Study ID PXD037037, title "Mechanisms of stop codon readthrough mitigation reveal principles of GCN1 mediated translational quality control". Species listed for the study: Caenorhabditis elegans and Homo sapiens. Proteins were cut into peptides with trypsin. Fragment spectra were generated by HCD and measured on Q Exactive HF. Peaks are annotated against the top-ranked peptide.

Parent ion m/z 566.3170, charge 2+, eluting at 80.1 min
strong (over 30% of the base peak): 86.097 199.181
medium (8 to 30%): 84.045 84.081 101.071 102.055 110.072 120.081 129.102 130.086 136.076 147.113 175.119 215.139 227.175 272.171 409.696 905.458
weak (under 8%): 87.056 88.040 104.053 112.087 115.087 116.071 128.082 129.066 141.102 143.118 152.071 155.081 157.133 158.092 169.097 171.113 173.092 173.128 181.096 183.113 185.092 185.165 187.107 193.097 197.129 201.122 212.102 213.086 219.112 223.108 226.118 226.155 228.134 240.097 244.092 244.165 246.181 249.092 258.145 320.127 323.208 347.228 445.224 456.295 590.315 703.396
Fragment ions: 147.113 y1 +K, 347.228 y3 +SL, 590.315 y5 +NE, 703.396 y6 +I, 905.458 y8 +SD, 227.175 b2 +LI, 129.102 y1-H2O, 130.086 y1-NH3, 199.181 a2, 84.045 imm. E-H2O, 84.081 imm. K-NH3, 86.097 imm. L/I, 87.056 imm. N, 88.040 imm. D, 102.055 imm. E
Proposed peptide: LISDINESLK
Match confidence: near certain, 99%
Competing matches: none found
Elemental formula: C49H86N12O18
Matched intensity: 49%
Bond coverage: 5 of 9
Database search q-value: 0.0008
From protein: DZF domain-containing protein (zfr-1, E9RKC7)
Protein positions: 439-448
Species: Caenorhabditis elegans
Neutral mass: 1130.619 Da
Residues the ladder does not order: S3-D4, N6-E7, S8-L9